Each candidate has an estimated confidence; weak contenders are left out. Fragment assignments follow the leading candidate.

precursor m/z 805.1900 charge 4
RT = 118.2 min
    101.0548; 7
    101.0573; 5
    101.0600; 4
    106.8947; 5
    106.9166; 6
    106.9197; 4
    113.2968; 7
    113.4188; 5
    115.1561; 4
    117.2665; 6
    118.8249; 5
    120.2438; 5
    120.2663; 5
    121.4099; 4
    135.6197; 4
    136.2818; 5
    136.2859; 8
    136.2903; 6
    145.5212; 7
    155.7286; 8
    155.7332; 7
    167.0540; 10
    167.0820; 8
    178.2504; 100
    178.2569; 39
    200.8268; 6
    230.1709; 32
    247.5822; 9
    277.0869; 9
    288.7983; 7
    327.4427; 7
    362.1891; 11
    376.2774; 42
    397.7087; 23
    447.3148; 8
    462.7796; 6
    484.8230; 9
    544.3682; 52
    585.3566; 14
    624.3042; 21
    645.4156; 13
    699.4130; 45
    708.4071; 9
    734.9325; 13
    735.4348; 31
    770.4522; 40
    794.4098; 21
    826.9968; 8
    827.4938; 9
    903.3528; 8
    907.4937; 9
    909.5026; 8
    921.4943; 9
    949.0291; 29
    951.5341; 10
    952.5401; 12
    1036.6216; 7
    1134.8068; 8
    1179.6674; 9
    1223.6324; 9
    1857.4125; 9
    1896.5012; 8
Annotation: 376.2774 y1+, 447.3148 y2+, 544.3682 y3+, 645.4156 y4+, 921.4943 y6+, 484.8230 b5++, 585.3566 b7++, 699.4130 b9++, 734.9325 b10++, 770.4522 b11++, 826.9968 b12++, 949.0291 b14++, 230.1709 tag ion, 827.4938 b12++ isotope
Top hit: [+229.1629]-GK[+229.1629]NPISNVEAAIEDITGEM[+15.9949]ETPAK[+229.1629]
Certainty: 99%
Runners-up: none
Theoretical neutral mass: 3216.7156 Da; Error: +4.7 ppm; Bond coverage: 12 of 23; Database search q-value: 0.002; From protein: S-layer domain protein (Dhaf_0491, B8FU09); Protein positions: 689-712; Measured neutral mass: 3216.731 Da; Residues whose order the peaks leave open: G1-I5, S6-N7, V8-E9, E13-D14, I15-E18, M19-E20

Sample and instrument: organism=Desulfitobacterium hafniense DCB-2. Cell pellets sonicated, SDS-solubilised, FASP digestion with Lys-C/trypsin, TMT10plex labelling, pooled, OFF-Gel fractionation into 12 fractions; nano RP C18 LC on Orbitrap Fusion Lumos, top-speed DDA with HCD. Conditions of this sample: strain: DCB-2; material: cells; extract: OFF-Gel peptide fraction; fraction: 02. Proteolytic enzyme: trypsin. Mass spectrometer Orbitrap Fusion Lumos, fragmentation HCD.